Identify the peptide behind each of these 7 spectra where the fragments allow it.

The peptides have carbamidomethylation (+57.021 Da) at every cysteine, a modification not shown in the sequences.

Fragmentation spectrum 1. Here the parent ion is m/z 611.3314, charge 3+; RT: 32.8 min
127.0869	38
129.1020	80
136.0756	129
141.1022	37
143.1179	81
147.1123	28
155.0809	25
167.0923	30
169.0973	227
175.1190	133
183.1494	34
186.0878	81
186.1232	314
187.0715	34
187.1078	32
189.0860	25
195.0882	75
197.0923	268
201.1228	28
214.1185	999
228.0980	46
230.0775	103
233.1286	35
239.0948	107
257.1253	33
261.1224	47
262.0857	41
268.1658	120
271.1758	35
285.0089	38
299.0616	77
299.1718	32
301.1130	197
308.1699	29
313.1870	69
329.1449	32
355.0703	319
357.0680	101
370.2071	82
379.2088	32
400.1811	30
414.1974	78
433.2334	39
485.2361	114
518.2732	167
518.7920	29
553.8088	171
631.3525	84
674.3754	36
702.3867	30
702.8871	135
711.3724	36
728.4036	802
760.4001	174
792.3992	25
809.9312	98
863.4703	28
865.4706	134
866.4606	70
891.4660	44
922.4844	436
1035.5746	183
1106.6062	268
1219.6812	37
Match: VNVN[Deamidated]GGAIAIGHPIGASGAR
Probability correct: 99%
Formula: C78H130N26O25 | Theoretical neutral mass: 1830.9700 Da | Organism: Caulobacter vibrioides | Neutral mass: 1830.972 Da
Assigned peaks:
167.0923 → GH-CO internal
175.1190 → y1
186.0878 → GGA internal
186.1232 → a2
195.0882 → GH internal
197.0923 → b2-NH3
214.1185 → b2
230.0775 → N[Deamidated]GG internal
268.1658 → PIG internal
299.1718 → GGAI internal
301.1130 → N[Deamidated]GGA internal
308.1699 → IGH internal
313.1870 → b3
329.1449 → NVN[Deamidated] internal
379.2088 → AIGH internal
433.2334 → y9++
485.2361 → b5
518.2732 → y6
553.8088 → y12++
631.3525 → y7
674.3754 → y15++
702.8871 → y16++
711.3724 → y8-NH3
728.4036 → y8
760.4001 → y17++
809.9312 → y18++
865.4706 → y9
922.4844 → y10
1035.5746 → y11
1106.6062 → y12
1219.6812 → y13

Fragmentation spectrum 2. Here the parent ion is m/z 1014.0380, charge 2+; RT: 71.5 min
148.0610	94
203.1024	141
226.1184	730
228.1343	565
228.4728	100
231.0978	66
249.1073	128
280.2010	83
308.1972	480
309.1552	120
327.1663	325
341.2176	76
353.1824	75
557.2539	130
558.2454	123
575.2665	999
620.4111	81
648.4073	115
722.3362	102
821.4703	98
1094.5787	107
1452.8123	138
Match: LNLPPLPTTTIGSFPQTTE
Probability correct: 90%
Formula: C92H147N21O30 | Theoretical neutral mass: 2026.0623 Da | Organism: Caulobacter vibrioides | Neutral mass: 2026.061 Da | Cleavage: one end was not made by the enzyme
Assigned peaks:
148.0610 → y1
203.1024 → TT internal
226.1184 → PQ internal
228.1343 → b2
231.0978 → y2-H2O
249.1073 → y2
308.1972 → LPP internal
309.1552 → PQT-H2O internal
327.1663 → PQT internal
341.2176 → b3
557.2539 → y5-H2O
558.2454 → y5-NH3
575.2665 → y5
620.4111 → a6
648.4073 → b6
722.3362 → y6
1452.8123 → b14

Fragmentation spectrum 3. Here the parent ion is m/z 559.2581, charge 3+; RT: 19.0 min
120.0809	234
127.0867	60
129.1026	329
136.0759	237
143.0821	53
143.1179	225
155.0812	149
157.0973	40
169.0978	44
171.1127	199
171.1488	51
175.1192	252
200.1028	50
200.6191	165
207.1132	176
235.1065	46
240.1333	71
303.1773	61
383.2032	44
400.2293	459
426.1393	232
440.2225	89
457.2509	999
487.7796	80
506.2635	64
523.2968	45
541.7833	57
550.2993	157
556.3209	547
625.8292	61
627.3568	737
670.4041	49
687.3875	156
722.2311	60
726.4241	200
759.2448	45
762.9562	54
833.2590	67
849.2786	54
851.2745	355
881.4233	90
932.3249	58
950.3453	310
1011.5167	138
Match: EKPQEGEVVAVGPGAR + an iron(III) ion in place of three protons (+52.911 Da) (site open)
Probability correct: 90%
Organism: Caulobacter vibrioides | Neutral mass: 1674.752 Da
Assigned peaks:
127.0867 → GP-CO internal
129.1026 → VG-CO internal
143.1179 → VA-CO internal
155.0812 → GP internal
157.0973 → VG internal
171.1127 → VA internal
175.1192 → y1
200.6191 → y4++
303.1773 → y3
383.2032 → y4-NH3
400.2293 → y4
426.1393 → b7++
440.2225 → y5-NH3
457.2509 → y5
556.3209 → y6
625.8292 → y13-H2O++
627.3568 → y7
722.2311 → b6
726.4241 → y8
833.2590 → b7-H2O
851.2745 → b7
932.3249 → b8-H2O
950.3453 → b8

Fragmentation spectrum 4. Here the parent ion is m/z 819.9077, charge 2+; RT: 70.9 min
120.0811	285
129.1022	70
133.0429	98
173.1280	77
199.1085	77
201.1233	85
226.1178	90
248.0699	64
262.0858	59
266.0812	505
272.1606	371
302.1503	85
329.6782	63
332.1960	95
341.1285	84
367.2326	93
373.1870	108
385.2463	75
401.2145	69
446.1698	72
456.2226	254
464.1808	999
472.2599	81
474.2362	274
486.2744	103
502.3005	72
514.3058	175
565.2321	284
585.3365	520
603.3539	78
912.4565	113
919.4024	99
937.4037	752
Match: TVALFAVPGAFTPTCS
Probability correct: 90%
Formula: C75H115N17O22S | Theoretical neutral mass: 1637.8123 Da | Organism: Caulobacter vibrioides | Neutral mass: 1637.801 Da | Cleavage: one end was not made by the enzyme
Assigned peaks:
120.0811 → immonium F
133.0429 → immonium C(cam)
173.1280 → a2
199.1085 → TP internal
201.1233 → b2
226.1178 → PGA internal
248.0699 → y2-H2O
262.0858 → TC internal
266.0812 → y2
272.1606 → b3
332.1960 → ALF internal
367.2326 → b4-H2O
373.1870 → PGAF internal
385.2463 → b4
446.1698 → y4-H2O
464.1808 → y4
474.2362 → PGAFT internal
514.3058 → b5-H2O
565.2321 → y5
585.3365 → b6-H2O
603.3539 → b6
919.4024 → y9-H2O
937.4037 → y9

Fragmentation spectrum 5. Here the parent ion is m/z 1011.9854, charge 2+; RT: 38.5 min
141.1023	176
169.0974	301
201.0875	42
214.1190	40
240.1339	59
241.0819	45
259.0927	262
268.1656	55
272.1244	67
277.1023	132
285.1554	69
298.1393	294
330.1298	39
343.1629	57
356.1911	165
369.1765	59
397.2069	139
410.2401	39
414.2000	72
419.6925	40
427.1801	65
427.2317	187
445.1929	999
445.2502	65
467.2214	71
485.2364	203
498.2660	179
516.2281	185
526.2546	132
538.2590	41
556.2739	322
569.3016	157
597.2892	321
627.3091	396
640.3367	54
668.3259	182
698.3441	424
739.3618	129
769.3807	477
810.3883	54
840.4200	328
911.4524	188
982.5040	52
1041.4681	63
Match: AAAAEAAAAAAAAPAVEEAPAEE
Probability correct: 99%
Formula: C85H135N23O34 | Theoretical neutral mass: 2021.9542 Da | Organism: Caulobacter vibrioides | Neutral mass: 2021.956 Da | Cleavage: one end was not made by the enzyme
Assigned peaks:
141.1023 → AP-CO internal
169.0974 → AP internal
201.0875 → AE internal
214.1190 → b3
240.1339 → AAP internal
259.0927 → y2-H2O
268.1656 → PAV internal
272.1244 → AAE internal
277.1023 → y2
285.1554 → b4
298.1393 → EAP internal
330.1298 → y3-H2O
343.1629 → AAAE internal
369.1765 → EAPA internal
397.2069 → PAVE internal
414.2000 → b5
427.1801 → y4-H2O
445.1929 → y4
467.2214 → b6-H2O
485.2364 → b6
516.2281 → y5
538.2590 → b7-H2O
556.2739 → b7
597.2892 → PAVEEA internal
627.3091 → b8
698.3441 → b9
769.3807 → b10
840.4200 → b11
911.4524 → b12
982.5040 → b13
1041.4681 → y10

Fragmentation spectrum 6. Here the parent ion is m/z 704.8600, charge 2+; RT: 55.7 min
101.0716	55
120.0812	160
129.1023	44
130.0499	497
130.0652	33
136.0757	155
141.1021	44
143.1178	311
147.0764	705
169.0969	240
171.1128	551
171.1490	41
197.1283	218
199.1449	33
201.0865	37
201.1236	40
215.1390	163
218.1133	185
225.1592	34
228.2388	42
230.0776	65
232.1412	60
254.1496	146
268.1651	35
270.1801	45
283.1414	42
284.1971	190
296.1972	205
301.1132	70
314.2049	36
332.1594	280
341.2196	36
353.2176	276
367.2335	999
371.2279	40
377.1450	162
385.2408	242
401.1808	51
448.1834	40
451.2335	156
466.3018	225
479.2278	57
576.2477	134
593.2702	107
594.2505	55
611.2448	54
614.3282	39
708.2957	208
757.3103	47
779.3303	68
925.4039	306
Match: AVITVPAYFNDAQ
Probability correct: 99%
Formula: C65H97N15O20 | Theoretical neutral mass: 1407.7034 Da | Organism: Caulobacter vibrioides | Neutral mass: 1407.705 Da | Cleavage: one end was not made by the enzyme
Assigned peaks:
101.0716 → immonium Q
120.0812 → immonium F
130.0499 → y1-NH3
136.0757 → immonium Y
141.1021 → PA-CO internal
143.1178 → a2
147.0764 → y1
169.0969 → PA internal
171.1128 → b2
197.1283 → VP internal
201.0865 → y2-NH3
201.1236 → TV internal
215.1390 → IT internal
218.1133 → y2
230.0776 → ND internal
268.1651 → VPA internal
284.1971 → b3
296.1972 → VIT-H2O internal
301.1132 → NDA internal
314.2049 → VIT internal
332.1594 → PAY internal
367.2335 → b4-H2O
377.1450 → FND internal
385.2408 → b4
448.1834 → FNDA internal
466.3018 → b5-H2O
479.2278 → PAYF internal
593.2702 → PAYFN internal
594.2505 → y5
708.2957 → PAYFND internal
757.3103 → y6
925.4039 → y8

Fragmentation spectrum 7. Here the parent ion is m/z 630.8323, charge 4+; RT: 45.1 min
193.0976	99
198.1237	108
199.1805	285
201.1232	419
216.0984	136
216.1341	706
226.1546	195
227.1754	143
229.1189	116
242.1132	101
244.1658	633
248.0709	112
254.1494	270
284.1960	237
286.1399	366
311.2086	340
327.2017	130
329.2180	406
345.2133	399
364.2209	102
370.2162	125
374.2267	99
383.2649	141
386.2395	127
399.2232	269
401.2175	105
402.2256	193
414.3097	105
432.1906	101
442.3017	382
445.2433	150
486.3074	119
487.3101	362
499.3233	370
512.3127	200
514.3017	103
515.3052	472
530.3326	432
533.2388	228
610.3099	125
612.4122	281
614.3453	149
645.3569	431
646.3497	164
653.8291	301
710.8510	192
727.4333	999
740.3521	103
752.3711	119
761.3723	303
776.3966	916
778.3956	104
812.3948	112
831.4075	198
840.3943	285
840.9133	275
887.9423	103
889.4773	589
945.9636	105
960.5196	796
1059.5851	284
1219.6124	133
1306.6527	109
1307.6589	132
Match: SKIIGIDLGTTNSCVAIMDGKTPK as its M+1 isotope
Probability correct: 75%
Other candidates: SKIIGIDLGTTN[Deamidated]SCVAIMDGKTPK (confidence 15%)
A deamidated peptide is hard to tell from a heavier isotope of the unmodified one.
Organism: Caulobacter vibrioides | Neutral mass: 2519.300 Da (M+1 peak)
Assigned peaks (best match):
198.1237 → b2-H2O
199.1805 → II-CO internal
201.1232 → ID-CO internal
216.0984 → TN internal
216.1341 → b2
226.1546 → y2-H2O
227.1754 → II internal
229.1189 → ID internal
244.1658 → y2
248.0709 → SC internal
284.1960 → IIG internal
286.1399 → GID internal
311.2086 → b3-H2O
327.2017 → y3-H2O
329.2180 → b3
345.2133 → y3
364.2209 → b7++
399.2232 → IGID internal
414.3097 → a4
432.1906 → MDGK internal
442.3017 → b4
445.2433 → y8++
499.3233 → b5
530.3326 → y5
610.3099 → y11++
612.4122 → b6
645.3569 → y6
653.8291 → y12++
710.8510 → y13++
727.4333 → b7
752.3711 → y14-H2O++
761.3723 → y14++
776.3966 → y7
831.4075 → y16-H2O++
887.9423 → y17-H2O++
889.4773 → y8
960.5196 → y9
1059.5851 → y10
1219.6124 → y11
1306.6527 → y12
1307.6589 → y12 13C

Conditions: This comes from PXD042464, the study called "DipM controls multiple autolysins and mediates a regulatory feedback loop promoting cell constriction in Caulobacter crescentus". The sample was obtained from Caulobacter vibrioides. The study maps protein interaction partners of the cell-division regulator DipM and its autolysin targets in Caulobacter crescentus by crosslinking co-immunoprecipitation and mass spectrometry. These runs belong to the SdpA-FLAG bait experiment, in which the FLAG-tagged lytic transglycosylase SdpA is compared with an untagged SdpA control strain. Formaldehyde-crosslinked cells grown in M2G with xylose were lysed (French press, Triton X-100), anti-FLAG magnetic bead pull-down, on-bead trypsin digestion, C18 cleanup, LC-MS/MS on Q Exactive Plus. The peptides come from proteins digested with trypsin. MS2 spectra: HCD, acquired on Q Exactive Plus.